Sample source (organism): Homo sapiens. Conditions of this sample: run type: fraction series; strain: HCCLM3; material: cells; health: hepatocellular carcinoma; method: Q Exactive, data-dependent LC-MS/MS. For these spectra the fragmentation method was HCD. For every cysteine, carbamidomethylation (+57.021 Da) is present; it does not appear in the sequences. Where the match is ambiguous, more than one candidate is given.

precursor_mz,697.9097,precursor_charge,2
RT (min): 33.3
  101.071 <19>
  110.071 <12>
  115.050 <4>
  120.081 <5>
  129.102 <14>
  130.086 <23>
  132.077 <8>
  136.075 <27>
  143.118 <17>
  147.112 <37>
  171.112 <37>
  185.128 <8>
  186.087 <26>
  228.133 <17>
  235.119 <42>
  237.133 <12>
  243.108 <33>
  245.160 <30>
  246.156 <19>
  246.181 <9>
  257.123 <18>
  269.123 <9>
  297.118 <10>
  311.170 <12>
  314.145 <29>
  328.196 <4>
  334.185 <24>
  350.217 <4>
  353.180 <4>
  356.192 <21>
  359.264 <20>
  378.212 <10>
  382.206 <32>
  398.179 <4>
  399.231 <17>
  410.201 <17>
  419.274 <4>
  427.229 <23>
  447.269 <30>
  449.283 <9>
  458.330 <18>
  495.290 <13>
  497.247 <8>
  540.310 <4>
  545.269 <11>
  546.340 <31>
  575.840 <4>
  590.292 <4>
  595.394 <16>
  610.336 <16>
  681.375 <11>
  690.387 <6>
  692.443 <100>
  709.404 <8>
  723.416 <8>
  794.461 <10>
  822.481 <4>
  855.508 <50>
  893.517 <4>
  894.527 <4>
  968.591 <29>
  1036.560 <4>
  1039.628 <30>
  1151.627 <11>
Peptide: LGGQALYPHVLVK, 99%
Modified residues: none | Chemical formula: C66H107N17O16 | Mass error: -2.4 ppm | Backbone bonds with an ion: 11 of 12 | Organism: Homo sapiens | Measured neutral mass: 1393.805 Da | Order taken from the database: L1-G2
Labelled peaks:
  101.071 <19> "immonium Q"
  110.071 <12> "immonium H"
  115.050 <4> "internal GG"
  120.081 <5> "?"
  129.102 <14> "y1-H2O"
  130.086 <23> "y1-NH3"
  132.077 <8> "?"
  136.075 <27> "immonium Y"
  143.118 <17> "a2"
  147.112 <37> "y1"
  171.112 <37> "b2"
  185.128 <8> "internal AL"
  186.087 <26> "internal GQ"
  228.133 <17> "b3"
  235.119 <42> "internal PH"
  237.133 <12> "internal HV"
  243.108 <33> "internal GGQ"
  245.160 <30> "?"
  246.156 <19> "?"
  246.181 <9> "y2"
  257.123 <18> "internal GQA"
  269.123 <9> "?"
  297.118 <10> "?"
  311.170 <12> "?"
  314.145 <29> "internal GGQA"
  328.196 <4> "a4"
  334.185 <24> "internal PHV"
  350.217 <4> "internal HVL"
  353.180 <4> "?"
  356.192 <21> "b4"
  359.264 <20> "y3"
  378.212 <10> "?"
  382.206 <32> "?"
  398.179 <4> "internal YPH"
  399.231 <17> "a5"
  410.201 <17> "b5-NH3"
  419.274 <4> "?"
  427.229 <23> "b5"
  447.269 <30> "internal PHVL"
  449.283 <9> "internal HVLV"
  458.330 <18> "y4"
  495.290 <13> "?"
  497.247 <8> "internal YPHV"
  540.310 <4> "b6"
  545.269 <11> "?"
  546.340 <31> "internal PHVLV"
  575.840 <4> "?"
  590.292 <4> "?"
  595.394 <16> "y5"
  610.336 <16> "?"
  681.375 <11> "?"
  690.387 <6> "?"
  692.443 <100> "y6"
  709.404 <8> "?"
  723.416 <8> "?"
  794.461 <10> "?"
  822.481 <4> "?"
  855.508 <50> "y7"
  893.517 <4> "?"
  894.527 <4> "?"
  968.591 <29> "y8"
  1036.560 <4> "b10"
  1039.628 <30> "y9"
  1151.627 <11> "?"